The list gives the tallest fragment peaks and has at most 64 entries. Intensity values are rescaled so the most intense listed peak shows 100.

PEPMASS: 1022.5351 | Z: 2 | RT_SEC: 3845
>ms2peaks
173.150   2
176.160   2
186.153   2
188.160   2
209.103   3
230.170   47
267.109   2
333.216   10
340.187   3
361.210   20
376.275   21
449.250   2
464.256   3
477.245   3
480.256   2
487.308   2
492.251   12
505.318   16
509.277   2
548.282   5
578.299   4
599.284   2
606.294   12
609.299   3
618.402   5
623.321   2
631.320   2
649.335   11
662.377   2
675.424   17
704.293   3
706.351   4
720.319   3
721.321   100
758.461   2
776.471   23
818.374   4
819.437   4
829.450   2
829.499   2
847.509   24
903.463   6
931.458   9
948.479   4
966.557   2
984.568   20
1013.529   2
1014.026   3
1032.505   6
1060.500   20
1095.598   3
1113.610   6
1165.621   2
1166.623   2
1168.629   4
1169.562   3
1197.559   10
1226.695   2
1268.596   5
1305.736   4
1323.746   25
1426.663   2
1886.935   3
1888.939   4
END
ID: (tmt)-MMNDPLEHATGIEK(tmt) (99%)
Chemical formula: C82[13C]8H148N20[15N]2O27S2
Error: +1.1 ppm
Bond coverage: 13 of 13
Precursor neutral mass: 2043.056 Da
Stretches of unproven order: none
Peak identities: 376.275 y1 | 505.318 y2 | 618.402 y3 | 675.424 y4 | 776.471 y5 | 847.509 y6 | 984.568 y7 | 1113.610 y8 | 1226.695 y9 | 1323.746 y10 | 662.377 y10++ | 361.210 b1 | 492.251 b2 | 606.294 b3 | 721.321 b4 | 818.374 b5 | 931.458 b6 | 1060.500 b7 | 1197.559 b8 | 599.284 b8++ | 1268.596 b9 | 1426.663 b11 | 487.308 y2-H2O | 758.461 y5-H2O | 829.499 y6-H2O | 966.557 y7-H2O | 1095.598 y8-H2O | 1305.736 y10-H2O | 704.293 b4-NH3 | 333.216 a1 | 464.256 a2 | 578.299 a3 | 903.463 a6 | 1032.505 a7 | 1169.562 a8 | 1013.529 precursor-H2O++ | 1014.026 precursor-NH3++ | 209.103 internal HA | 267.109 internal EH | 340.187 internal PLE | 477.245 internal PLEH | 548.282 internal PLEHA | 230.170 intact tag

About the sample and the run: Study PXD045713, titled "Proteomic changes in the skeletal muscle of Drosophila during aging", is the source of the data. In terms of species, the sample is from Drosophila melanogaster. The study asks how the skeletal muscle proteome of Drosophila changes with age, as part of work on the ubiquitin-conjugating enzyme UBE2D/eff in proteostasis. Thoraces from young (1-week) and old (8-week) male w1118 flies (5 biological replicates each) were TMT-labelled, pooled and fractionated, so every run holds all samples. Sample conditions: run type: fraction series; strain: w1118; material: thorax (skeletal muscle), male; mixed conditions: age 1 week and 8 weeks; fraction: 15. Proteolysis: trypsin. Run on Orbitrap Fusion, fragmented with HCD.